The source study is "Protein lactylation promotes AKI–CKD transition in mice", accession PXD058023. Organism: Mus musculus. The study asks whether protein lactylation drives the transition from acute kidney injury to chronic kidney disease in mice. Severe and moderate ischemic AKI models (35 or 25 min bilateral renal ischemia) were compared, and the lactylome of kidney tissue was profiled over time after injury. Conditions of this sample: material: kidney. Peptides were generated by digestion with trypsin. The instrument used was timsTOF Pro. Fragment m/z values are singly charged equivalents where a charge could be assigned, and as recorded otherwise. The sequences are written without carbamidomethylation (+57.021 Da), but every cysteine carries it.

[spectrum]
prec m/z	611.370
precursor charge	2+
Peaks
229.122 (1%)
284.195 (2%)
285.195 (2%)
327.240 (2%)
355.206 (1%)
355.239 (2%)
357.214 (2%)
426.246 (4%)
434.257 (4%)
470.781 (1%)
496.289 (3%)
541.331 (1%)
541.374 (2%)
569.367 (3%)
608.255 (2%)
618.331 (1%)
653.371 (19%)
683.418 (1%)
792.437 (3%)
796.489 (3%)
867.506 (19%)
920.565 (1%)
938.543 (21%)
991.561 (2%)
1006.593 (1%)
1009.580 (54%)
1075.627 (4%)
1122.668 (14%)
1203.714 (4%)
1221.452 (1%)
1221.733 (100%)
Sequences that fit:
* VLAAK[hydroxyisobutyryl]NIAHAK - 0.90
Mods: hydroxyisobutyrylation on K5; Bonds covered: 9 of 10; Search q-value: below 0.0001; Organism: Mus musculus; Precursor neutral mass: 1220.725 Da; Order not shown by the fragments: H9-A10
Ions assigned: b3 (284.195), a4 (327.240), y3 (355.206), b4 (355.239), internal AAK[hydroxyisobutyryl] (357.214), y4 (426.246), y7²⁺ (434.257), a5 (541.374), b5 (569.367), y6 (653.371), b6 (683.418), b7 (796.489), y7 (867.506), y8 (938.543), y9 (1009.580), b10 (1075.627), y10 (1122.668), prec (1221.733)